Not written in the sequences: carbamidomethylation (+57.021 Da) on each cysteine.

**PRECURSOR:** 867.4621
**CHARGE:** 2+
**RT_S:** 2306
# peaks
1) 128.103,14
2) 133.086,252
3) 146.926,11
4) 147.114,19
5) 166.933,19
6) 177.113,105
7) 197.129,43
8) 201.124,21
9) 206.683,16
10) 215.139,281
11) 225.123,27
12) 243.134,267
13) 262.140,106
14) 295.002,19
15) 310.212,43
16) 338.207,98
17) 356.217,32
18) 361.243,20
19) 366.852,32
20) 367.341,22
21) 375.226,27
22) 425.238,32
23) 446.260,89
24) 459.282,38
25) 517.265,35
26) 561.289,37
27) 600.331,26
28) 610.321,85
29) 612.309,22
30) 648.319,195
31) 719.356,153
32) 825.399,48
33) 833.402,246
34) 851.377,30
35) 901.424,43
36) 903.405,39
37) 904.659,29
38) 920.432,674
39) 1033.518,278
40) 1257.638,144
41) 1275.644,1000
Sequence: [+42.0106]-FLRELISNASDALDK (very strong, 99%)
Mods: acetylation on the N-terminus
Precursor error: +5.8 ppm
Explained intensity: 80%
Cleavages seen: 11 of 14
Observed mass: 1732.910 Da
Residues whose order the peaks leave open: F1-R3, E4-L5
Marked peaks: 147.114 (y1) | 201.124 (internal IS) | 215.139 (internal EL-CO) | 225.123 (internal EL-H2O) | 243.134 (internal EL) | 262.140 (y2) | 338.207 (internal ELI-H2O) | 356.217 (internal ELI) | 375.226 (y3) | 446.260 (y4) | 517.265 (y10++) | 561.289 (y5) | 648.319 (y6) | 719.356 (y7) | 833.402 (y8) | 903.405 (y9-NH3) | 920.432 (y9) | 1033.518 (y10) | 1257.638 (y12-H2O) | 1275.644 (y12)

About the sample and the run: Biological source: Homo sapiens. Conditions of this sample: run type: fraction series; strain: HEK293; material: cells; dose: 25 µg peptide; fraction: 01. Fragmentation type: HCD.